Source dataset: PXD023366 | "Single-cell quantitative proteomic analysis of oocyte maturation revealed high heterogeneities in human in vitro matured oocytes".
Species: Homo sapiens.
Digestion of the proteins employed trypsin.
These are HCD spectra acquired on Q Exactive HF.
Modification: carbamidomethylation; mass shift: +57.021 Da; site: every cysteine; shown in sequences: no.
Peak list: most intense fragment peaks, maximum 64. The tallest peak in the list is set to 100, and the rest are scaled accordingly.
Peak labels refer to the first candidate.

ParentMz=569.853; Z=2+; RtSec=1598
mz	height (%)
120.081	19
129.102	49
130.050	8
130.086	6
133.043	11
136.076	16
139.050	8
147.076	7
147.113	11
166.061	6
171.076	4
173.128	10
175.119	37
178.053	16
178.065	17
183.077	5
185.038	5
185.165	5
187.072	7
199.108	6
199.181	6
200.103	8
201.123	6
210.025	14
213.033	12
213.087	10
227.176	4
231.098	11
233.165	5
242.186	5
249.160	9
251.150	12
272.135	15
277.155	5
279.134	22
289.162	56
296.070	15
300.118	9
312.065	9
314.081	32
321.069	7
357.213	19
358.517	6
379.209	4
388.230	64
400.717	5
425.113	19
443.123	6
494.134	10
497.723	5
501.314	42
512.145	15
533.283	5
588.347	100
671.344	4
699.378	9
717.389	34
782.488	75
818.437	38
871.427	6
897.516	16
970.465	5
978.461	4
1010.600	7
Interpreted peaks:
175.119,y1
782.488,y7
897.516,y8
1010.600,y9
242.186,b2
357.213,b3
Call: KLDPGQLVLR
Certainty: highly likely
PTMs: none | Elemental formula: C51H91N15O14 | Theoretical neutral mass: 1137.6870 Da | Intensity explained: 16% | Bond coverage: 4 of 9 | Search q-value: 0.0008 | Source protein: Serine/threonine-protein kinase 31 (STK31, Q9BXU1) | Observed mass: 1137.691 Da